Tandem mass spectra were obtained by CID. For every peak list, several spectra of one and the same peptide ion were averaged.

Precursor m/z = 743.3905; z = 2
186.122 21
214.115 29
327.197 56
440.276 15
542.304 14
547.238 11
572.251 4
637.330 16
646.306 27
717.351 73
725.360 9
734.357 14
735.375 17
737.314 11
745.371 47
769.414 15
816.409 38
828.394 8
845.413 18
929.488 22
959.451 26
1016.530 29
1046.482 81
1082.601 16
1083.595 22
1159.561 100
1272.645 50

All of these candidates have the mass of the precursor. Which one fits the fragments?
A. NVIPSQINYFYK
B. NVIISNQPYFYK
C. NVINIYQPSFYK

Answer: B
Matched fragment ions of the b and y series: 5 for A, 10 for B and 5 for C.

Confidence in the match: high
Annotated peaks:
717.351 y5
845.413 y6
959.451 y7
1046.482 y8
1159.561 y9
1272.645 y10
214.115 b2
327.197 b3
440.276 b4
769.414 b7
828.394 y6-NH3
186.122 a2